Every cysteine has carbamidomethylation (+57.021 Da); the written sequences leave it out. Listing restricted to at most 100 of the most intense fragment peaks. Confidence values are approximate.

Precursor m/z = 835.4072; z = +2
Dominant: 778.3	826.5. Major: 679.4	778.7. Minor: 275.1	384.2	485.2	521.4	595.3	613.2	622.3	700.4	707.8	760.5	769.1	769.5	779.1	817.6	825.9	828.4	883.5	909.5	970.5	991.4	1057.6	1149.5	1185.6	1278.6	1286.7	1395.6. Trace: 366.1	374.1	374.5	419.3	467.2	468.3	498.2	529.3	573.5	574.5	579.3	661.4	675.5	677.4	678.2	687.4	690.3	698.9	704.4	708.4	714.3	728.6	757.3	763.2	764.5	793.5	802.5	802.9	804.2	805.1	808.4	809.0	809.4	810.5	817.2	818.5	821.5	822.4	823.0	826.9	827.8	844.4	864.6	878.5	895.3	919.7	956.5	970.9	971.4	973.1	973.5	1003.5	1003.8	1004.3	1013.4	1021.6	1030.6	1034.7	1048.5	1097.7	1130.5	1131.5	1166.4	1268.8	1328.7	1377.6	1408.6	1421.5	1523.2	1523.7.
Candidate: [Formyl]-NIQTQSSGFGTFVQK (confidence 90%)
Mods: formylation on the N-terminus
Chemical formula: C73H112N20O25
Calculated mass: 1668.8107 Da
Error: -6.5 ppm
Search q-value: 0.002
Protein: Uncharacterized protein (AB1Y20_022173, A0AB34JIK0)
Position in protein: 108-122
Neutral mass: 1668.800 Da
Order taken from the database: none
Labelled peaks:
679.4: y6
1057.6: y10
1395.6: b13
883.5: y8
991.4: b9
700.4: b6
1286.7: y12
970.5: y9
521.4: y4
1149.5: b11
613.2: b5
1278.6: b12-H2O
485.2: b4
595.3: b5-H2O
769.5: b7-H2O
1185.6: y11
622.3: y5
275.1: y2
707.8: y13^2+
384.2: b3
808.4: y7-H2O
661.4: y6-H2O
1131.5: b11-H2O
1523.7: b14
467.2: b4-H2O
764.5: y14^2+
1377.6: b13-H2O
1048.5: b10
529.3: y10^2+
844.4: b8
973.5: b9-H2O
374.1: y3

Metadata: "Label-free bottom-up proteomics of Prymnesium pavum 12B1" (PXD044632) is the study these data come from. Sample organism: Prymnesium parvum. Sample details: strain: 12B1; material: lyophilized cell pellet; extract: tryptic peptides (urea/SDS lysate). Proteolysis was carried out with trypsin. Tandem mass spectra were obtained on Orbitrap Fusion by means of CID fragmentation. Fragment tolerance: 0.5 m/z.